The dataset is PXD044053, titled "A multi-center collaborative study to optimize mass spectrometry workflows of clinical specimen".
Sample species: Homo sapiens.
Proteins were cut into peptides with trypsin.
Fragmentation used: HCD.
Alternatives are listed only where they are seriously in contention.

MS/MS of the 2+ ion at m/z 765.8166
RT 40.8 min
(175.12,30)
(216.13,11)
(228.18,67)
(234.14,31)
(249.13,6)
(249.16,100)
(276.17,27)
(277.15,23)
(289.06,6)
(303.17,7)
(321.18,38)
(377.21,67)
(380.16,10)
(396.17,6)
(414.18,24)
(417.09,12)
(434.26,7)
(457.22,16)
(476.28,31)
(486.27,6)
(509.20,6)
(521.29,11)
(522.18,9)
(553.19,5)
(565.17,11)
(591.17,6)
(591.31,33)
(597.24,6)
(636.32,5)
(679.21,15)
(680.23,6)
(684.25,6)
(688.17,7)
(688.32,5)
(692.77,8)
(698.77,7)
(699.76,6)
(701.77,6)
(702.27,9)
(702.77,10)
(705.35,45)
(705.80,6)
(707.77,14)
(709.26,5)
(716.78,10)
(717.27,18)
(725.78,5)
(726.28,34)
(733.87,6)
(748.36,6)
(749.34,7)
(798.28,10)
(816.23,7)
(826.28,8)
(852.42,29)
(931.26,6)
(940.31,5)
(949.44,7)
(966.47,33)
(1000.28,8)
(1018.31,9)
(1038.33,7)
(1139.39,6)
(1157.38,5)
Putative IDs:
* FEHC[+47.9847]NFNDVTTR, fairly confident, 90%
Calculated monoisotopic mass: 1529.6205 Da
Explained intensity: 40%
Bond coverage: 9 of 11
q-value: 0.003
From protein: CD59 glycoprotein (CD59, P13987)
Protein positions: 67-78
Species: Homo sapiens
Order not shown by the fragments: F1-H3
What each peak is: y1 175.12; a2 249.13; y2 276.17; y3 377.21; b3-H2O 396.17; b3 414.18; y4 476.28; b4 565.17; y5 591.31; b5 679.21; y6-NH3 688.32; y6 705.35; a6 798.28; b6 826.28; y7 852.42; b7 940.31; y8-NH3 949.44; y8 966.47; b8-NH3 1038.33